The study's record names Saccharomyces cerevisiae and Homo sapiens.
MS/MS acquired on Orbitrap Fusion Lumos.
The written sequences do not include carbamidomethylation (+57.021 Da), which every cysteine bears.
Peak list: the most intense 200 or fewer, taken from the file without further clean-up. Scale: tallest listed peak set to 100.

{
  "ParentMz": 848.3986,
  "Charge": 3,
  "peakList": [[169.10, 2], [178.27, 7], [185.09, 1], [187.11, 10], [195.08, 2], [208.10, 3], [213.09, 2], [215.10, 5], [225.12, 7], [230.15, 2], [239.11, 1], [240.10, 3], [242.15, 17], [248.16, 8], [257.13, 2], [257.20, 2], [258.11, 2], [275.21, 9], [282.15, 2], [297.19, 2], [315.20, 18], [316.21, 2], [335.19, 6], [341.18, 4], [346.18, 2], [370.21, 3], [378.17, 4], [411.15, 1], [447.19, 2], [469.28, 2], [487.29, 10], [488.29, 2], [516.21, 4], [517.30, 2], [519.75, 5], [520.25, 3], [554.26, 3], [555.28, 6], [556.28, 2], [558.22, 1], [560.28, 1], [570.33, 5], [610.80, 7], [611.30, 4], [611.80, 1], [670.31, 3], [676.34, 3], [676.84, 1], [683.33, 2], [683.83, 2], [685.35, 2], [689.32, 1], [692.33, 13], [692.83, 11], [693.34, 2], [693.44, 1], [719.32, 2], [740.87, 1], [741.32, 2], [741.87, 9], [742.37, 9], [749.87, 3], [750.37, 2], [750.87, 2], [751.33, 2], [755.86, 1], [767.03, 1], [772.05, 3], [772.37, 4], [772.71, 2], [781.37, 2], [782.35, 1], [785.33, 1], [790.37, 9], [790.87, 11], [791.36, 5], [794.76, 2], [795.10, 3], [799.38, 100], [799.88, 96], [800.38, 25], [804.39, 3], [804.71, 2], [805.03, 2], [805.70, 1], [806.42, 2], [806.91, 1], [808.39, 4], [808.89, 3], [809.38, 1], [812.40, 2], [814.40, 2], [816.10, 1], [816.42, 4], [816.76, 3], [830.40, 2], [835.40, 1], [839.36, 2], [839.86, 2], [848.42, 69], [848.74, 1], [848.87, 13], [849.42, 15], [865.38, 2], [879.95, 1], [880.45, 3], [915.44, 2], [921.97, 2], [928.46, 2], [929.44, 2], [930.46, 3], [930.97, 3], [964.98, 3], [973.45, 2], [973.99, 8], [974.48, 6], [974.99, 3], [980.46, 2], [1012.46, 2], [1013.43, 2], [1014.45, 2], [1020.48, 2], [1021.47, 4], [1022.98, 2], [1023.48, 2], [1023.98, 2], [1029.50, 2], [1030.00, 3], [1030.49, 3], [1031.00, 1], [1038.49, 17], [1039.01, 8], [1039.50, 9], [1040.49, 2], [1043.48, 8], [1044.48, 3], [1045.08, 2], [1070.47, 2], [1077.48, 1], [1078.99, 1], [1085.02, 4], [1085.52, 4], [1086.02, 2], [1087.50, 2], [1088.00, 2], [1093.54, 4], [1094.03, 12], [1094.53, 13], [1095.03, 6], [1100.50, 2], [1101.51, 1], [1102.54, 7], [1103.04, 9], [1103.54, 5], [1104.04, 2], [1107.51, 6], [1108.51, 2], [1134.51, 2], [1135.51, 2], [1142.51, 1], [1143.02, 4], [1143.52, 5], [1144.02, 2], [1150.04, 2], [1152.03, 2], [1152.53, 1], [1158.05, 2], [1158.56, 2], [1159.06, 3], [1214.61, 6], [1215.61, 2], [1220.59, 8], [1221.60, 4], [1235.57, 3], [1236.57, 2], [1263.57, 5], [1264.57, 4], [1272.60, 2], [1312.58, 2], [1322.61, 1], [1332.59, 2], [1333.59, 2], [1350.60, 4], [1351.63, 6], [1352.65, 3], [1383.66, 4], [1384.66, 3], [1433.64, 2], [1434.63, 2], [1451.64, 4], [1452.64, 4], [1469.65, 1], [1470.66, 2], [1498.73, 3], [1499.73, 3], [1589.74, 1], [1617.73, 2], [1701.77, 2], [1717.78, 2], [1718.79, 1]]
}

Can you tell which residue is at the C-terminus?
Lysine, symbol K.

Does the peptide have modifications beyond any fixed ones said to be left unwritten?
Yes. Modification list: phosphorylation on T17.

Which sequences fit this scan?
LQQESTFLFHGNKTEDT[Phospho]PDKK, 0.85; or LQQESTFLFHGNKT[Phospho]EDTPDKK, 0.10
The fragments leave the site open.

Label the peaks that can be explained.
y3-NH3^2 187.11; b2-NH3 225.12; b2 242.15; y2-H2O 257.20; y2 275.21; int. PDK 341.18; b3 370.21; y4-H2O 469.28; y4 487.29; y4 iso1 488.29; y5-H3PO4 570.33; b6-NH3 670.31; y12-H3PO4^2 676.34; y12-H3PO4^2 iso1 676.84; y6-H3PO4 685.35; y13-H3PO4^2 749.87; y13-H3PO4^2 iso1 750.37; y13-H3PO4^2 iso2 750.87; y14-H3PO4^2 806.42; y14-H3PO4^2 iso1 806.91; y7-H3PO4 814.40; b14^2 816.42; y15-H3PO4^2 879.95; y15-H3PO4^2 iso1 880.45; b8-NH3 930.46; y17-H3PO4^2 973.99; y17-H3PO4^2 iso1 974.48; y17-H3PO4^2 iso2 974.99; y17^2 1022.98; y17^2 iso1 1023.48; y17^2 iso2 1023.98; b18^2 1077.48; y18-NH3^2 1078.99; y18^2 1087.50; y18^2 iso1 1088.00; y19-H3PO4^2 1102.54; y19-H3PO4^2 iso1 1103.04; y19-H3PO4^2 iso2 1103.54; y19-H3PO4^2 iso3 1104.04; y19-NH3^2 1143.02; y19-NH3^2 iso1 1143.52; y19-NH3^2 iso2 1144.02; y11 1312.58; y13-H3PO4 1498.73; y13-H3PO4 iso1 1499.73

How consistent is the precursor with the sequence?
Computed m/z 848.3986, giving -0.1 ppm error.

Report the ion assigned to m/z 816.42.
m/z 816.42 corresponds to b14^2, i.e. the first 14 residues (LQQESTFLFHGNKT), charge 2+.